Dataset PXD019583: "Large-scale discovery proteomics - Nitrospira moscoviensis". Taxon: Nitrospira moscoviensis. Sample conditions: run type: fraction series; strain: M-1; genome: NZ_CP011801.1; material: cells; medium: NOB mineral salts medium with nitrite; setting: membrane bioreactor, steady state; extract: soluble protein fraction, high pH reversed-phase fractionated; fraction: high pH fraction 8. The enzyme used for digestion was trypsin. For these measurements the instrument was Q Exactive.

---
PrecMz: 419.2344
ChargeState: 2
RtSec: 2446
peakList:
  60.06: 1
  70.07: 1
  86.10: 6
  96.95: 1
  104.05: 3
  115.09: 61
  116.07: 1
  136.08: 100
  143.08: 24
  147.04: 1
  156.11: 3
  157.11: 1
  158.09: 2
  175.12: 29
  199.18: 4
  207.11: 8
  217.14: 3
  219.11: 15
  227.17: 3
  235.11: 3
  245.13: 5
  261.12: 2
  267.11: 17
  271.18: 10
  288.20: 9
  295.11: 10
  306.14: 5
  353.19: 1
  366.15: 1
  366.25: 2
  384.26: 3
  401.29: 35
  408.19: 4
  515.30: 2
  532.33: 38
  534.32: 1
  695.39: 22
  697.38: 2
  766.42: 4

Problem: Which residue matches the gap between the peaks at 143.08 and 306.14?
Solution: The spacing of 163.06 matches tyrosine (Y), whose residue mass is 163.06.

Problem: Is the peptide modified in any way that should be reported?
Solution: No modifications to list.

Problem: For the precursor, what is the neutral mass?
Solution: It is 836.454 Da, since (m/z − 1.00728) × 2 gives that value.

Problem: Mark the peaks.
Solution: 175.12: y1, 288.20: y2, 401.29: y3, 532.33: y4, 695.39: y5, 766.42: y6, 143.08: b2, 306.14: b3, 157.11: y1-H2O, 158.09: y1-NH3, 271.18: y2-NH3, 384.26: y3-NH3, 515.30: y4-NH3, 115.09: a2, 199.18: LI-CO internal, 207.11: AY-CO internal, 217.14: ML-CO internal, 227.17: LI internal, 235.11: AY internal, 245.13: ML internal, 267.11: YM-CO internal, 295.11: YM internal, 366.15: AYM internal, 408.19: YML internal, 86.10: L/I immonium, 104.05: M immonium, 136.08: Y immonium

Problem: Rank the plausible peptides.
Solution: AAYMLIR, probability 99%